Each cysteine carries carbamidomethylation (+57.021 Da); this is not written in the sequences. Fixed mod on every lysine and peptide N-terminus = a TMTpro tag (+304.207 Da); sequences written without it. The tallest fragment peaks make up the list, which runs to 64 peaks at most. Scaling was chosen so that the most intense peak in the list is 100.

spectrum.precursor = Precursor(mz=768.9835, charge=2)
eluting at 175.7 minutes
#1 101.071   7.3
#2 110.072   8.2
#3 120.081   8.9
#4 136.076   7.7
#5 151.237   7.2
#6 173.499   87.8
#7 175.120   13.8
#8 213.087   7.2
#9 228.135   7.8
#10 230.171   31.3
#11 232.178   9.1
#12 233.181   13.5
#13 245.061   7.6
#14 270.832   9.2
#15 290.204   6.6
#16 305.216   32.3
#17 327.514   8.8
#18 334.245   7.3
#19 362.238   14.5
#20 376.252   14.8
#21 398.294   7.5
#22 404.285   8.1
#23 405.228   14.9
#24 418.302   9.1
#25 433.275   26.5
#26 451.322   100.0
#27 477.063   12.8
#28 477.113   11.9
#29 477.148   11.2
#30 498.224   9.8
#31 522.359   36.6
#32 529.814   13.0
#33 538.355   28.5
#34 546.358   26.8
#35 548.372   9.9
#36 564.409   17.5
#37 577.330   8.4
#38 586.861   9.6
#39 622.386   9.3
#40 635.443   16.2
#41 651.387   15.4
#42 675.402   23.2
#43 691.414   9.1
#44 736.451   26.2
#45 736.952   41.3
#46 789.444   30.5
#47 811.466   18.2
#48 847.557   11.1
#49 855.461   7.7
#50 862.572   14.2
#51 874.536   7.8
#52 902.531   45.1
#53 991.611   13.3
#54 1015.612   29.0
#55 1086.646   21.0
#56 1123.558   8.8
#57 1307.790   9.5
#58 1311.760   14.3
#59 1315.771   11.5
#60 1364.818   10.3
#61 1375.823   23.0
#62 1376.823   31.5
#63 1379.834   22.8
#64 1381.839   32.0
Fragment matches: 451.322 -> y(1) +K; 522.359 -> y(2) +A; 635.443 -> y(3) +L; 862.572 -> y(5) +NL; 991.611 -> y(6) +E; 362.238 -> b(1) +G; 433.275 -> b(2) +A; 546.358 -> b(3) +I; 675.402 -> b(4) +E; 789.444 -> b(5) +N; 902.531 -> b(6) +L; 1015.612 -> b(7) +L; 1086.646 -> b(8) +A; 334.245 -> a(1); 874.536 -> a(6); 305.216 -> tag ion
Peptide: GAIENLLAK
Est. probability: 0.99
Other possibilities: none in contention
Error: -0.5 ppm
Bonds covered: 8 of 8
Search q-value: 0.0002
From protein: E3 ubiquitin-protein ligase TRIM33 (Trim33, Q99PP7)
Measured neutral mass: 1535.952 Da
Residues whose order the peaks leave open: none

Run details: Derived from Mus musculus. The proteins underwent trypsin digestion. MS instrument: Orbitrap Fusion | fragmentation: HCD.